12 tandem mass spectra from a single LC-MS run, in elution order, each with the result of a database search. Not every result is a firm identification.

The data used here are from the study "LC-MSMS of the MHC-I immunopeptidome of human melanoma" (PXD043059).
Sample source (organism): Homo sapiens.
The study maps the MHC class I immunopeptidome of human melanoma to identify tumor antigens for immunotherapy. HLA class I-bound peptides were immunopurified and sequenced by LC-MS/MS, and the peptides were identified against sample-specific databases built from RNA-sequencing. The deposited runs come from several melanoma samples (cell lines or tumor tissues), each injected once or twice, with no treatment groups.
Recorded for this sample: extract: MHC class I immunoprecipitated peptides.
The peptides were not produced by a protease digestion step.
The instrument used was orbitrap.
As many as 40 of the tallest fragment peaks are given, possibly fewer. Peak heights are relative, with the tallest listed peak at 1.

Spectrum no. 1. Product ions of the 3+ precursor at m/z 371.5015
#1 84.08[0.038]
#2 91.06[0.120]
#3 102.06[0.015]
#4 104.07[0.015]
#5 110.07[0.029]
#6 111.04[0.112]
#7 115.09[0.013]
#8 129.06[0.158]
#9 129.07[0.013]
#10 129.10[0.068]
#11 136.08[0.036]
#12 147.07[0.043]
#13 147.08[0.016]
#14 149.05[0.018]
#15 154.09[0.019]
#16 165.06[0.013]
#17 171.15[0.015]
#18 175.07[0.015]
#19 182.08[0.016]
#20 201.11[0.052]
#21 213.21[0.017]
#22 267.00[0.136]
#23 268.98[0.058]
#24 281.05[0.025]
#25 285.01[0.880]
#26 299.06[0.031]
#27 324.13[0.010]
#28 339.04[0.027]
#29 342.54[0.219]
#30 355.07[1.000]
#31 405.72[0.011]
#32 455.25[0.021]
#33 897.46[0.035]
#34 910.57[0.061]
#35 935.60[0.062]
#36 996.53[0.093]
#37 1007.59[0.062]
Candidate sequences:
1. SSDTSHTSKY 60%
Marked peaks: 182.08 y1+ | 175.07 b2+ | 147.08 a2+ | 84.08 Imm-K-NH3 | 110.07 Imm-H | 136.08 Imm-Y

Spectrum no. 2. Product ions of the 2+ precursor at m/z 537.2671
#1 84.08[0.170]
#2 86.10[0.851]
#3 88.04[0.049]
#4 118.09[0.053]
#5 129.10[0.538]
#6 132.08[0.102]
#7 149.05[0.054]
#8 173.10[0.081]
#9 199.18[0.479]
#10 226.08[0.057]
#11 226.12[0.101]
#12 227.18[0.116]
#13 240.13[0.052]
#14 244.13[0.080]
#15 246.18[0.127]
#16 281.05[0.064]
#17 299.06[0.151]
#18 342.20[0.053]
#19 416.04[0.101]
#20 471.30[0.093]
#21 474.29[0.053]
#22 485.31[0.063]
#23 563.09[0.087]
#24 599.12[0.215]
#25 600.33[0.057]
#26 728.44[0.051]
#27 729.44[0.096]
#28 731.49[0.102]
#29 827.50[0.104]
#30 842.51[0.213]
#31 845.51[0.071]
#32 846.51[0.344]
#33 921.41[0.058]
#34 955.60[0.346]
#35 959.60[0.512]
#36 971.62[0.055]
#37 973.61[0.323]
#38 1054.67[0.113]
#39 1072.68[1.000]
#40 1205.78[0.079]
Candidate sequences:
1. NQDEINKNV 60%
Marked peaks: 118.09 y1+ | 226.08 b2-NH3+ | 84.08 Imm-K-NH3 | 86.10 Imm-L/I | 88.04 Imm-D

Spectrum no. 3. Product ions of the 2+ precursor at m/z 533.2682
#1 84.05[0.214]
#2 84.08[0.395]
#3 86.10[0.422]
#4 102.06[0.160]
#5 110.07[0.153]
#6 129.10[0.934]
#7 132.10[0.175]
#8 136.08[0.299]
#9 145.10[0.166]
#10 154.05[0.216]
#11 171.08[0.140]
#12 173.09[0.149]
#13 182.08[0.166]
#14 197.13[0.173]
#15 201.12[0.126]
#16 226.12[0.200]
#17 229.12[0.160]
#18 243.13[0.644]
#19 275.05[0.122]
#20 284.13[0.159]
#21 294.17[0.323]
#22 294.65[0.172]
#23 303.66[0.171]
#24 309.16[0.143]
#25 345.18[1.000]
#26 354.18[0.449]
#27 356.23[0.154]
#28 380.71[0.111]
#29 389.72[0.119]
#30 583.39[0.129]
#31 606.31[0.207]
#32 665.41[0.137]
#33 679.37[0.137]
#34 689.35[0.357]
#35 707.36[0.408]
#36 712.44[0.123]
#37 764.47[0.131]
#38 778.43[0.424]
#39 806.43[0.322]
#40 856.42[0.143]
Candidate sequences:
1. SM[+15.9949]QETVNKL 45%
2. TVMQTGGSATL 15%
The fragments do not clearly separate these candidates.
Marked peaks (top candidate): 132.10 y1+ | 356.23 y3-H2O+ | 171.08 b2-CH4SO+ | 84.05 Imm-E-H2O | 84.08 Imm-K-NH3 | 86.10 Imm-L/I | 102.06 Imm-E

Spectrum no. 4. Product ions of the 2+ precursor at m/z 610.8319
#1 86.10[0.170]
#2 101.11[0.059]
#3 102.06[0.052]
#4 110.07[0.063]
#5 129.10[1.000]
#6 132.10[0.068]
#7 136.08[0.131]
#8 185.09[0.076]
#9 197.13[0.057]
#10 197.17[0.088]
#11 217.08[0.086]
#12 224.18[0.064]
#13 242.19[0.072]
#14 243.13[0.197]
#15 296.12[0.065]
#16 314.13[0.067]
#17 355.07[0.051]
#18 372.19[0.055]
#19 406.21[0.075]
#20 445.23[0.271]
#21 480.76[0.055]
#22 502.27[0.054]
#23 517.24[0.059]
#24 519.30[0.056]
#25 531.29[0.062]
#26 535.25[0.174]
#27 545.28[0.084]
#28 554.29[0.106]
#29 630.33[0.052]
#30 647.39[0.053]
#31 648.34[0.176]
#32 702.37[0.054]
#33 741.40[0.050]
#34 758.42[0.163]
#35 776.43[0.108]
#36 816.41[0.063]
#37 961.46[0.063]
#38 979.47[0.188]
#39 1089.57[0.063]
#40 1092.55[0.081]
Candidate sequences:
1. KLYNKEPSEI 99%
Modifications: none | Theoretical neutral mass: 1219.6449 Da
Marked peaks: 132.10 y1+ | 445.23 y4+ | 702.37 y6+ | 816.41 y7+ | 979.47 y8+ | 1092.55 y9+ | 242.19 b2+ | 519.30 b4+ | 647.39 b5+ | 776.43 b6+ | 480.76 b8++ | 1089.57 b9+ | 545.28 b9++ | 243.13 y2-H2O+ | 961.46 y8-H2O+ | 224.18 b2-H2O+ | 502.27 b4-NH3+ | 758.42 b6-H2O+ | 101.11 a1+ | 185.09 internal-PS | 217.08 internal-SE | 296.12 internal-EPS-H2O | 314.13 internal-EPS | 372.19 internal-NKE | 406.21 internal-YNK | 535.25 internal-YNKE | 86.10 Imm-L/I | 102.06 Imm-E | 136.08 Imm-Y

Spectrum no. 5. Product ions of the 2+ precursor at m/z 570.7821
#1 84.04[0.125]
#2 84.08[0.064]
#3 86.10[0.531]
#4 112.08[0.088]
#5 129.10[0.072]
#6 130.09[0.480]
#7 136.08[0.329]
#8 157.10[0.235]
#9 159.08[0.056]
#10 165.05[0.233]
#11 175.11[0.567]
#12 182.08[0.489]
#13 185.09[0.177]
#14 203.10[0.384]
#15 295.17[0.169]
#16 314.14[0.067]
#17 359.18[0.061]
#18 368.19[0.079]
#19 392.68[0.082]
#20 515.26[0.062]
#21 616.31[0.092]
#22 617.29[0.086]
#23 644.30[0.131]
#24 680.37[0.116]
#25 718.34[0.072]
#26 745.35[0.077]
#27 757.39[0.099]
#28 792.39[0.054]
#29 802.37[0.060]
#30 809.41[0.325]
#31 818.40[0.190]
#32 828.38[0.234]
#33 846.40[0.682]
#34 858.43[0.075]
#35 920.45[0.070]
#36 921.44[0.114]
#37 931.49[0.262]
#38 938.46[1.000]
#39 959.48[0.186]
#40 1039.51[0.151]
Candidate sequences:
1. TTEERTQLY 99%
Modifications: none | Theoretical neutral mass: 1139.5459 Da
Marked peaks: 182.08 y1+ | 295.17 y2+ | 680.37 y5+ | 809.41 y6+ | 938.46 y7+ | 1039.51 y8+ | 203.10 b2+ | 617.29 b5+ | 718.34 b6+ | 846.40 b7+ | 959.48 b8+ | 792.39 y6-NH3+ | 920.45 y7-H2O+ | 921.44 y7-NH3+ | 185.09 b2-H2O+ | 314.14 b3-H2O+ | 828.38 b7-H2O+ | 175.11 a2+ | 818.40 a7+ | 931.49 a8+ | 515.26 internal-ERTQ | 84.04 Imm-E-H2O | 86.10 Imm-L/I | 136.08 Imm-Y

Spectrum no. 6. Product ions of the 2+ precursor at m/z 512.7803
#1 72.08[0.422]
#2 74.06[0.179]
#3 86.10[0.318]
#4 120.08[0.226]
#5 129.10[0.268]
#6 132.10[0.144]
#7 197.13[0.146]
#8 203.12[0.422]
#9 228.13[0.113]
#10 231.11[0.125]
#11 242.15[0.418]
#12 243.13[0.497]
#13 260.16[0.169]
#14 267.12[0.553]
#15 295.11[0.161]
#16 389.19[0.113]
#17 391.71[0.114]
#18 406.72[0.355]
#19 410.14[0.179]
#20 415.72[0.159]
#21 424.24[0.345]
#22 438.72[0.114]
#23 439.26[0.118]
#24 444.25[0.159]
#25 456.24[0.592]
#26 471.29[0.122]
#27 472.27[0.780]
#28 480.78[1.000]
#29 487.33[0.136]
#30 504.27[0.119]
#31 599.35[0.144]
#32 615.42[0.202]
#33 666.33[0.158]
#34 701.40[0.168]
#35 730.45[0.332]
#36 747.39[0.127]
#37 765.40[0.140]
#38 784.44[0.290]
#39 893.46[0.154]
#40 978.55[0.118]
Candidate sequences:
1. M[+15.9949]FDKKVQL 99%
Modifications: oxidation on M1 | Theoretical neutral mass: 1023.5423 Da
Marked peaks: 132.10 y1+ | 260.16 y2+ | 487.33 y4+ | 615.42 y5+ | 730.45 y6+ | 439.26 y7++ | 295.11 b2+ | 410.14 b3+ | 666.33 b5+ | 765.40 b6+ | 893.46 b7+ | 242.15 y2-H2O+ | 243.13 y2-NH3+ | 231.11 b2-CH4SO+ | 701.40 b6-CH4SO+ | 747.39 b6-H2O+ | 438.72 b7-NH3++ | 267.12 a2+ | 480.78 precursor-CH4SO++ | 504.27 precursor-NH3++ | 228.13 internal-VQ | 471.29 internal-DKKV | 72.08 Imm-V | 86.10 Imm-L/I | 120.08 Imm-F

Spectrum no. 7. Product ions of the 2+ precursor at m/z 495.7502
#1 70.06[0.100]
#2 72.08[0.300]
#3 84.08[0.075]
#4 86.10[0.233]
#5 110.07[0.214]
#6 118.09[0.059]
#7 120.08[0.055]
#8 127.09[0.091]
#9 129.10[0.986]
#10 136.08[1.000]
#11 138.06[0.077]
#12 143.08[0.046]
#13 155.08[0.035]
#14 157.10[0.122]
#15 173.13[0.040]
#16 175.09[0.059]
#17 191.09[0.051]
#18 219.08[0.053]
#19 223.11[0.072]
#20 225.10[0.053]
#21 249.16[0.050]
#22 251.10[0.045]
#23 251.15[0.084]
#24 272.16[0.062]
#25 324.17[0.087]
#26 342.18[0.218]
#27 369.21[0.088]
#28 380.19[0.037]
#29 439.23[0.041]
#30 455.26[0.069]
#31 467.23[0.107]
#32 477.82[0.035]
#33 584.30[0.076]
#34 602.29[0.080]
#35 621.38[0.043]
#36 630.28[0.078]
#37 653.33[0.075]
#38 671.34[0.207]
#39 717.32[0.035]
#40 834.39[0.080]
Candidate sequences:
1. GVYSELHSV 99%
Modifications: none | Theoretical neutral mass: 989.4818 Da
Marked peaks: 118.09 y1+ | 342.18 y3+ | 455.26 y4+ | 584.30 y5+ | 671.34 y6+ | 834.39 y7+ | 157.10 b2+ | 324.17 y3-H2O+ | 653.33 y6-H2O+ | 129.10 a2+ | 223.11 internal-YS-CO | 225.10 internal-HS | 251.10 internal-YS | 251.15 internal-LH | 380.19 internal-ELH | 467.23 internal-SELH | 72.08 Imm-V | 86.10 Imm-L/I | 110.07 Imm-H | 136.08 Imm-Y

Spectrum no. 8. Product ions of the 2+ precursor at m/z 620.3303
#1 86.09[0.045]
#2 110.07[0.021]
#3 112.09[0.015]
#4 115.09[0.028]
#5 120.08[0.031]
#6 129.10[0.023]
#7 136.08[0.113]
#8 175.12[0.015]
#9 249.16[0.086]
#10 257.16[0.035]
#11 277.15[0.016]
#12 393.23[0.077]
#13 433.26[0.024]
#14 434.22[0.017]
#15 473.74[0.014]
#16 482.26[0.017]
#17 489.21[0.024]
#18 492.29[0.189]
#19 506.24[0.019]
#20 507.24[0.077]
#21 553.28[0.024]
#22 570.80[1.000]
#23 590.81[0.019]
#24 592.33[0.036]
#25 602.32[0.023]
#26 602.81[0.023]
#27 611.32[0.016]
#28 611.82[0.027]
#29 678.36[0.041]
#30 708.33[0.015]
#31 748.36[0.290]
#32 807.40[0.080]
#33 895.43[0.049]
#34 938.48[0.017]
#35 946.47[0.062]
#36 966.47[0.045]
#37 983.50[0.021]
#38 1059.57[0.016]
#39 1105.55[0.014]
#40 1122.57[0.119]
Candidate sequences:
1. YLREADFARV 99%
Modifications: none | Theoretical neutral mass: 1238.6408 Da
Marked peaks: 492.29 y4+ | 678.36 y6+ | 807.40 y7+ | 482.26 y8++ | 277.15 b2+ | 433.26 b3+ | 748.36 b6+ | 895.43 b7+ | 966.47 b8+ | 1122.57 b9+ | 257.16 y2-NH3+ | 946.47 y8-NH3+ | 473.74 y8-NH3++ | 1059.57 y9-NH3+ | 1105.55 b9-NH3+ | 553.28 b9-NH3++ | 249.16 a2+ | 938.48 a8+ | 611.32 precursor-H2O++ | 611.82 precursor-NH3++ | 112.09 Imm-R-NH3 | 120.08 Imm-F | 136.08 Imm-Y

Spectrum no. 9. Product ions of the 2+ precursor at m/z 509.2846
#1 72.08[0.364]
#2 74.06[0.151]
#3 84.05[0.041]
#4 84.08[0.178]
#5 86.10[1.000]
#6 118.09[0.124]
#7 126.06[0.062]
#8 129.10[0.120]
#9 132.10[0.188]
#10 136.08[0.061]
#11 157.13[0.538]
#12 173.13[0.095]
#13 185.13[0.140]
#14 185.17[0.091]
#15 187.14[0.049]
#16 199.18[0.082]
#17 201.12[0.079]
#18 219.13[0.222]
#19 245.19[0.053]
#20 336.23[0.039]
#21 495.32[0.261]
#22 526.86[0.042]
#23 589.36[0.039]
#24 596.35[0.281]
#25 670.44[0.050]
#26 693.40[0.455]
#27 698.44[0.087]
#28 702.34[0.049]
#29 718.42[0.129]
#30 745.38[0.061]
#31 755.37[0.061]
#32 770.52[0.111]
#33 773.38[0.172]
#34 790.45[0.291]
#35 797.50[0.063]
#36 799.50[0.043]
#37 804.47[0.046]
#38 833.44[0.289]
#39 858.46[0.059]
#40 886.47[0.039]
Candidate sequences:
1. ALDERSTIL 50%
2. ALDERSTLL 50%
Mass alone cannot separate the I and L versions.
Marked peaks (top candidate): 132.10 y1+ | 245.19 y2+ | 589.36 y5+ | 718.42 y6+ | 833.44 y7+ | 185.13 b2+ | 773.38 b7+ | 886.47 b8+ | 755.37 b7-H2O+ | 157.13 a2+ | 745.38 a7+ | 74.06 Imm-T | 84.05 Imm-E-H2O | 86.10 Imm-L/I

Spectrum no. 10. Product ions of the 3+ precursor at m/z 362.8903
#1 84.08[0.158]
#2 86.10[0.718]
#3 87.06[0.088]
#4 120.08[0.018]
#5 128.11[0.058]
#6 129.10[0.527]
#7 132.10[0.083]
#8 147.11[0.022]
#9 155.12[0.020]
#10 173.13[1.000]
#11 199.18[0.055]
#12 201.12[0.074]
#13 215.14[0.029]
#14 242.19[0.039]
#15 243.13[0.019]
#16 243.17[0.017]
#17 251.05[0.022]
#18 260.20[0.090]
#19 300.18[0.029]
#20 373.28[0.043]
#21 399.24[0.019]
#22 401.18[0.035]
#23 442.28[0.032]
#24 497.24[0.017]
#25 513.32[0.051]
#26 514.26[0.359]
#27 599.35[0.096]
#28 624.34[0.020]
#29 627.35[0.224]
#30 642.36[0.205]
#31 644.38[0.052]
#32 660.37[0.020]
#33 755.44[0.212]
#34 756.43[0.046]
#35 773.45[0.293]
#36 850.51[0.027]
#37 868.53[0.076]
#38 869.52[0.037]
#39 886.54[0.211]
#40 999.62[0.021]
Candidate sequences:
1. SLIERDLKL 99%
Modifications: none | Theoretical neutral mass: 1085.6445 Da
Marked peaks: 132.10 y1+ | 260.20 y2+ | 373.28 y3+ | 773.45 y6+ | 886.54 y7+ | 999.62 y8+ | 201.12 b2+ | 599.35 b5+ | 300.18 b5++ | 242.19 y2-H2O+ | 243.17 y2-NH3+ | 755.44 y6-H2O+ | 756.43 y6-NH3+ | 868.53 y7-H2O+ | 869.52 y7-NH3+ | 173.13 a2+ | 215.14 internal-IE-CO | 243.13 internal-IE | 399.24 internal-IER | 401.18 internal-ERD | 513.32 internal-RDLK | 514.26 internal-IERD | 84.08 Imm-K-NH3 | 86.10 Imm-L/I

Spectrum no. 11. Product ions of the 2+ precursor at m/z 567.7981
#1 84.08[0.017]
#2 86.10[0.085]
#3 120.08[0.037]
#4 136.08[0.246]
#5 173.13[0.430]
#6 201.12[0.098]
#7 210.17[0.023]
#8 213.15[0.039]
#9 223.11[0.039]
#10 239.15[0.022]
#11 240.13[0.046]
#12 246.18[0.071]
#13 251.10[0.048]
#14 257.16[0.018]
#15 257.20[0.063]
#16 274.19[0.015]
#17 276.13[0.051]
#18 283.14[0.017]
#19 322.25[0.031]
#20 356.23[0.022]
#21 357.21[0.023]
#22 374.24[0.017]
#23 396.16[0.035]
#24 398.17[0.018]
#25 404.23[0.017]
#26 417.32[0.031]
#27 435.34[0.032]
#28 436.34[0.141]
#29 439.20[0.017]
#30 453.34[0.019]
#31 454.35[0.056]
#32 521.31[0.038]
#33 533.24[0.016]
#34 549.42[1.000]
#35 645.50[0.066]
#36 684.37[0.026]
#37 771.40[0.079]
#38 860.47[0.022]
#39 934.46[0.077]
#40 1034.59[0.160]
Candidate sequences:
1. SLYSYFQKV 99%
Modifications: none | Theoretical neutral mass: 1133.5757 Da
Marked peaks: 246.18 y2+ | 374.24 y3+ | 521.31 y4+ | 684.37 y5+ | 771.40 y6+ | 934.46 y7+ | 201.12 b2+ | 356.23 y3-H2O+ | 357.21 y3-NH3+ | 173.13 a2+ | 398.17 internal-SYF | 404.23 internal-FQK | 84.08 Imm-K-NH3 | 86.10 Imm-L/I | 120.08 Imm-F | 136.08 Imm-Y

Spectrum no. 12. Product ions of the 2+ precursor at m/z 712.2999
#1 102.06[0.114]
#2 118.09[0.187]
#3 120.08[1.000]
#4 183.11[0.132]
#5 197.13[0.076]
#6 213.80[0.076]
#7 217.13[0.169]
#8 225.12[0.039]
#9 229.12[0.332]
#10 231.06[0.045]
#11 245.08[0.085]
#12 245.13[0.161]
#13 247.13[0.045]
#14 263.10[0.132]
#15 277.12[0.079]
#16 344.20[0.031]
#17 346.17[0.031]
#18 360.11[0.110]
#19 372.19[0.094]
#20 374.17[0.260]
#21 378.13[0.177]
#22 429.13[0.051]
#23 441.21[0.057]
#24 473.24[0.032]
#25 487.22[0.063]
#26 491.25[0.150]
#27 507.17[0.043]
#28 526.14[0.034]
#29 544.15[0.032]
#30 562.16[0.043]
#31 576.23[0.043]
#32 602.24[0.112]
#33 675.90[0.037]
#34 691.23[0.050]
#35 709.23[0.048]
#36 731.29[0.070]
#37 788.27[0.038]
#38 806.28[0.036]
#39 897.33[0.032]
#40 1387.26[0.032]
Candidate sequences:
1. [-17.0265]-QLFDDESDPFEV 99%
Modifications: cyclisation to pyroglutamate on the N-terminus | Theoretical neutral mass: 1422.5827 Da
Marked peaks: 118.09 y1+ | 247.13 y2+ | 491.25 y4+ | 225.12 b2+ | 372.19 b3+ | 487.22 b4+ | 602.24 b5+ | 731.29 b6+ | 229.12 y2-H2O+ | 473.24 y4-H2O+ | 197.13 a2+ | 344.20 a3+ | 217.13 internal-PF-CO | 231.06 internal-DD | 245.08 internal-DE | 245.13 internal-PF | 263.10 internal-FD | 277.12 internal-FE | 374.17 internal-PFE | 378.13 internal-FDD | 507.17 internal-FDDE | 102.06 Imm-E | 120.08 Imm-F